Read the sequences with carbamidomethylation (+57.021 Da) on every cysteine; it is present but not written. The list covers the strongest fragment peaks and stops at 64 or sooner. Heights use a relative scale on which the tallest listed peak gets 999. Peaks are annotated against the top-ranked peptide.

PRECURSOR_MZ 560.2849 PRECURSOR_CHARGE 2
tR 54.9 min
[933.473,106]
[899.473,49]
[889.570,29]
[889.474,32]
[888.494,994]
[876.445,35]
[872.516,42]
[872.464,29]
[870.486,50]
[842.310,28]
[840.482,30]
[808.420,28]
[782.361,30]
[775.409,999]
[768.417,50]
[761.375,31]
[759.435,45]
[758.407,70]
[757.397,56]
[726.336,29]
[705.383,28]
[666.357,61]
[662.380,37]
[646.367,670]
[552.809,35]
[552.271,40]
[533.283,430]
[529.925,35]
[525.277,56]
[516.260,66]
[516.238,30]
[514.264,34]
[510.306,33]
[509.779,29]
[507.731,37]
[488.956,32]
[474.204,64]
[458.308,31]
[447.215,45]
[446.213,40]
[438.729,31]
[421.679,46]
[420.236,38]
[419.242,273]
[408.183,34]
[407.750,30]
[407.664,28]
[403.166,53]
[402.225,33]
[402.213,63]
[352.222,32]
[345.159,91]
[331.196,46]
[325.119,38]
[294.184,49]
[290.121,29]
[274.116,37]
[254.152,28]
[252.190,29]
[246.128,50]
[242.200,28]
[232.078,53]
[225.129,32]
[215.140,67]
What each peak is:
b(2) 232.078
b(3) 345.159
y(3)-17 402.213
CLE internal 403.166
y(3) 419.242
b(4) 474.204
y(4)-17 516.260
y(4) 533.283
y(5) 646.367
y(6)-18 757.397
y(6) 775.409
y(7)-18 870.486
y(7) 888.494
Candidate peptides:
1. ACLELNPFR - high
PTMs: only the fixed ones | Elemental formula: C49H78N14O14S | Calculated monoisotopic mass: 1118.5543 Da | Precursor error: +0.9 ppm | Explained intensity: 66% | Bond coverage: 5 of 8 | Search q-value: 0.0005

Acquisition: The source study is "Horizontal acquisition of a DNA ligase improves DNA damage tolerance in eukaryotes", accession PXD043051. Species of origin: Adineta vaga. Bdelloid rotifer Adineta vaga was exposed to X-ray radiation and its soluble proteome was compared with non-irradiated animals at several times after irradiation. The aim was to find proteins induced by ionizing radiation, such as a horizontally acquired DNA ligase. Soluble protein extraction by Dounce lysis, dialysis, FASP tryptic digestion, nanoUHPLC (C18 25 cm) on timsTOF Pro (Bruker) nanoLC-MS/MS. Protease used: trypsin. Spectra from timsTOF Pro.